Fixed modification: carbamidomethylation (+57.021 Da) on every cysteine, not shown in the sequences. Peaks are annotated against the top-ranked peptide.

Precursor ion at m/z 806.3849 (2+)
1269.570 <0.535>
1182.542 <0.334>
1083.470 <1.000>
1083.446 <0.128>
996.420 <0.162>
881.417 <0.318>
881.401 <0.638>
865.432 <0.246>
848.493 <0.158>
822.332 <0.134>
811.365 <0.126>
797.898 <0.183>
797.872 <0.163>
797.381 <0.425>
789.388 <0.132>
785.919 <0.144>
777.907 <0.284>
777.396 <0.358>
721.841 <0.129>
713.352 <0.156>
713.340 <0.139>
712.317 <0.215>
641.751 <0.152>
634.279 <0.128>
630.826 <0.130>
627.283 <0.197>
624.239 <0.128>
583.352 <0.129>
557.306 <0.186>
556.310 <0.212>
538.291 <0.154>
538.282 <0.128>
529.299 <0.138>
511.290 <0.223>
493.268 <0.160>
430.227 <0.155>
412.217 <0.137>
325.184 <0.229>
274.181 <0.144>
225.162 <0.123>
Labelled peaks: 538.29: y4, 881.40: y7, 996.42: y8, 1083.47: y9, 1182.54: y10, 1269.57: y11, 430.23: b5, 529.30: b6, 712.32: y13-18(2+), 325.18: b4-18, 412.22: b5-18, 511.29: b6-18, 713.35: b8-18, 797.38: p-18(2+), 797.87: p-17(2+)
Call: VATASVSDPMDLYDK, fairly high, 90%
Monoisotopic mass: 1610.7498 Da
Cleavages seen: 6 of 14
From protein: Pyruvate synthase subunit PorB (NEF87_002422, A0ABY6HTD5)
Protein's organism: Candidatus Lokiarchaeum

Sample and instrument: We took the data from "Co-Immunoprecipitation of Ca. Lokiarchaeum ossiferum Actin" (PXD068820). The sample material stems from Candidatus Lokiarchaeum ossiferum. The digestion used trypsin. Tandem mass spectra were obtained on timsTOF HT.